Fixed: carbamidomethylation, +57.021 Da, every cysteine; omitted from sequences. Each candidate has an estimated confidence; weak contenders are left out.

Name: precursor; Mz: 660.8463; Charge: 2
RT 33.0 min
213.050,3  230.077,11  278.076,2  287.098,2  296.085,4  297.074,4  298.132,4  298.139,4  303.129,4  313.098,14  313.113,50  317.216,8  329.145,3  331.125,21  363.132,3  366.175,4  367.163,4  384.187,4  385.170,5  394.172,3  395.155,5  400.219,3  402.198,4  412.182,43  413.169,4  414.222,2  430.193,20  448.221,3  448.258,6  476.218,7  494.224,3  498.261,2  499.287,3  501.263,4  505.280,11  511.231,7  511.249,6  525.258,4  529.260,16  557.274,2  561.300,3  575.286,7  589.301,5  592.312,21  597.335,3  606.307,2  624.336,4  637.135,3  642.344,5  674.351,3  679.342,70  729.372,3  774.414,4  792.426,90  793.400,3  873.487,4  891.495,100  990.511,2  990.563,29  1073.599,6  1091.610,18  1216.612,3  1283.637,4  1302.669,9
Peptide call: NDTVVLSSGMIGK
Match probability: 99%
Theoretical neutral mass: 1319.6755 Da | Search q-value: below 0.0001 | From protein: Sec translocon accessory complex subunit YajC (CCNA_02071, A0A0H3CB17) | Position in protein: 48-60 | Taxon: Caulobacter vibrioides | Precursor neutral mass: 1319.678 Da | Order not fixed by the main ion series: N1-D2, I11-K13
Ion assignments: 213.050 -> b(2)-17, 230.077 -> b(2), 303.129 -> a(3), 313.113 -> b(3)-18, 317.216 -> y(3), 331.125 -> b(3), 363.132 -> internal SSGM, 402.198 -> a(4), 412.182 -> b(4)-18, 413.169 -> b(4)-17, 430.193 -> b(4), 448.258 -> y(4), 501.263 -> a(5), 505.280 -> y(5), 511.249 -> b(5)-18, 529.260 -> b(5), 575.286 -> y(6)-17, 592.312 -> y(6), 624.336 -> b(6)-18, 642.344 -> b(6), 679.342 -> y(7), 729.372 -> b(7), 774.414 -> y(8)-18, 792.426 -> y(8), 873.487 -> y(9)-18, 891.495 -> y(9), 990.563 -> y(10), 1073.599 -> y(11)-18, 1091.610 -> y(11)

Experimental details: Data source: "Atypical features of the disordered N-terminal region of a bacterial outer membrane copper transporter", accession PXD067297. Sample organism: Caulobacter vibrioides NA1000. Sample details: strain: NA1000; medium: PYE. Protease used: trypsin. Note that the instrument was timsTOF Pro.